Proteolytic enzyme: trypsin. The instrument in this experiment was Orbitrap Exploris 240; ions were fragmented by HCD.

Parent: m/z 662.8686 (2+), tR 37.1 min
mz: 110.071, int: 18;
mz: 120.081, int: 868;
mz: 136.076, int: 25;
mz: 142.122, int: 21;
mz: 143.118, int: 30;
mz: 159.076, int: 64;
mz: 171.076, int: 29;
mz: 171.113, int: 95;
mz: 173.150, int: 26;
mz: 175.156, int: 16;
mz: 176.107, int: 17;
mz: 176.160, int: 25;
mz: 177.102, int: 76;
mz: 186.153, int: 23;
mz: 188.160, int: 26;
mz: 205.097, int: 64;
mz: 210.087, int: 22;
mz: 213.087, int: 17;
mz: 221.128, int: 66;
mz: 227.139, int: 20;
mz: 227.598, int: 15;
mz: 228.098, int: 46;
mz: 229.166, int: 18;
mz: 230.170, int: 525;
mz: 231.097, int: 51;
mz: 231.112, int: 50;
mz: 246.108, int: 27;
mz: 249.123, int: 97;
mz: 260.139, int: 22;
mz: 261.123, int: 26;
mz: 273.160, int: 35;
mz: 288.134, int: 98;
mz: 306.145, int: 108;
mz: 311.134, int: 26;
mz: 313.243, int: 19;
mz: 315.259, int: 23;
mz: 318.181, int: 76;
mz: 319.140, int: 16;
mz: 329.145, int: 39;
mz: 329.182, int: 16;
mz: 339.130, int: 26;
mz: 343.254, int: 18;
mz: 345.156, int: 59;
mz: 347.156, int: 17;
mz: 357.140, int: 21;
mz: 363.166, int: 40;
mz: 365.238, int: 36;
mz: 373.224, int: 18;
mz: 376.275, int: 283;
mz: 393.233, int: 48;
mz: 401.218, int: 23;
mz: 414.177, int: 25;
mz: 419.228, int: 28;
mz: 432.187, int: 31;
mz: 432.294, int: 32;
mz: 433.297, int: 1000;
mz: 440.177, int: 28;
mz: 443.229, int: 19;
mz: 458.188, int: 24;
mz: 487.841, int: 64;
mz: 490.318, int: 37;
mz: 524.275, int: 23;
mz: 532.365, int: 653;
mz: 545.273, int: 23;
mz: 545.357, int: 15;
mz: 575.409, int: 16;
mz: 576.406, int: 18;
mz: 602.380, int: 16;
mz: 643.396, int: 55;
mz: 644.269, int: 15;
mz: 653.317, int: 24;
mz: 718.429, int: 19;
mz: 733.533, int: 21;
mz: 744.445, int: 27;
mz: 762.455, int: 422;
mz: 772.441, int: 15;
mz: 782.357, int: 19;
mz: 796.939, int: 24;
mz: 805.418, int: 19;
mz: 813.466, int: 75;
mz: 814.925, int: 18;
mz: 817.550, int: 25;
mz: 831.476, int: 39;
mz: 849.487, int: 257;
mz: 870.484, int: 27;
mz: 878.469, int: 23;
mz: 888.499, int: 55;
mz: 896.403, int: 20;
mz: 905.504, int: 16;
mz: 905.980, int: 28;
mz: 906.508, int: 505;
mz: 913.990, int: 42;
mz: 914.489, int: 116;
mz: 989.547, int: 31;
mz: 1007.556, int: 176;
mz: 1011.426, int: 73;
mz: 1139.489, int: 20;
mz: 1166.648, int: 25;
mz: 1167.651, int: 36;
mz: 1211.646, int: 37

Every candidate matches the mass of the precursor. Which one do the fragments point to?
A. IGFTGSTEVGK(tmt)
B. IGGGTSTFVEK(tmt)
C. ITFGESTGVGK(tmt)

Choose A, IGFTGSTEVGK(tmt). Tally of matched b and y ions: 11 for A, 3 for B and 6 for C.

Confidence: secure, 99%
Identified fragments: 120.081 Imm-F, 143.118 a2, 159.076 int. TG, 171.113 b2, 177.102 int. GF-CO, 205.097 int. GF, 213.087 int. TE-H2O, 221.128 int. FT-CO, 228.098 int. TGS-H2O, 230.170 tag ion, 231.097 int. TE, 231.112 int. FT-H2O, 246.108 int. TGS, 249.123 int. FT, 288.134 int. GFT-H2O, 306.145 int. GFT, 318.181 b3, 347.156 int. TGST, 363.166 int. GFTG, 376.275 y1, 401.218 b4-H2O, 419.228 b4, 433.297 y2, 532.365 y3, 545.273 b6-H2O, 643.396 y4-H2O, 744.445 y5-H2O, 762.455 y5, 831.476 y6-H2O, 849.487 y6, 888.499 y7-H2O, 906.508 y7, 989.547 y8-H2O, 1007.556 y8, 1211.646 y10